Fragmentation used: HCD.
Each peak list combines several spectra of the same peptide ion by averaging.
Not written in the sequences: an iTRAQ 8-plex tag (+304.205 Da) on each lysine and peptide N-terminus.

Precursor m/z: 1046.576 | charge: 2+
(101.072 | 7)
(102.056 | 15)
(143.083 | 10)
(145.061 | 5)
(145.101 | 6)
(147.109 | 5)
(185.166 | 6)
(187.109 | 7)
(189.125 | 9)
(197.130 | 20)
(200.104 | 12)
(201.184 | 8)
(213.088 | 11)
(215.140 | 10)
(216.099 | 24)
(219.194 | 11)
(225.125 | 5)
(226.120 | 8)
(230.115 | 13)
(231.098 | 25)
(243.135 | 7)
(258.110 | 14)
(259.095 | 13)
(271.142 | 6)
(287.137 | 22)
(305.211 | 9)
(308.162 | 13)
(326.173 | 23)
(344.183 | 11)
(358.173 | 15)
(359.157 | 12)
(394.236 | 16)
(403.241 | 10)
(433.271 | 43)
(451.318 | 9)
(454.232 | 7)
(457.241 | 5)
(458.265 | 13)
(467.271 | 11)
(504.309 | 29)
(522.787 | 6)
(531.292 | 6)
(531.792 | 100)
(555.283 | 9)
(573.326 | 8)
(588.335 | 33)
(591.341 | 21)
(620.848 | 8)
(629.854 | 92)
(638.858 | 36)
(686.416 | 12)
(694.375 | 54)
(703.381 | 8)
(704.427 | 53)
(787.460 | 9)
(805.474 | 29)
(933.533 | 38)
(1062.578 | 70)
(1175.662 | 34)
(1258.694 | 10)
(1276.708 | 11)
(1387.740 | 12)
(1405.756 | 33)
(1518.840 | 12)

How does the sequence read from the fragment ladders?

The precursor at m/z 1046.576 with charge 2+ has a neutral mass of 2091.137 Da.

The b series is read from the N-terminus and starts from a proton (1.007):
b1 433.271: +432.264 = Q with the terminal +304.21
b2 504.309: +71.038 = A
b3 591.341: +87.032 = S
b4 704.427: +113.086 = L/I
b5 805.474: +101.047 = T
b6 933.533: +128.059 = Q
b7 1062.578: +129.045 = E
b8 1175.662: +113.084 = L/I
b9 1276.708: +101.046 = T
b10 1405.756: +129.048 = E
b11 1518.840: +113.084 = L/I
MH+ minus water minus the last b ion: 555.29 = an unread stretch

The steps fix QASLTQELTEL<gap 555.29>, where a mass stands for residues that they leave open. L stands for leucine or isoleucine, which have the same mass.

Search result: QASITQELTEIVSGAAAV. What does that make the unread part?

555.29 = VSGAAAV (calculated 555.302)
Whole peptide: calculated 2091.137 Da, measured 2091.137.

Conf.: near certain
Peak assignments:
  189.13 y(2)+
  433.27 b(1)+
  504.31 b(2)+
  591.34 b(3)+
  704.43 b(4)+
  805.47 b(5)+
  933.53 b(6)+
  1062.58 b(7)+
  1175.66 b(8)+
  1276.71 b(9)+
  1405.76 b(10)+
  1518.84 b(11)+
  457.24 y(6)-H2O+
  573.33 b(3)-H2O+
  686.42 b(4)-H2O+
  787.46 b(5)-H2O+
  1258.69 b(9)-H2O+
  1387.74 b(10)-H2O+
  200.10 GAA internal
  216.10 SGA internal
  271.14 GAAA internal
  287.14 SGAA internal
  326.17 ELT-H2O internal
  344.18 ELT internal
  359.16 TQE internal
  101.07 imm Q
  102.06 imm E
  305.21 cleaved tag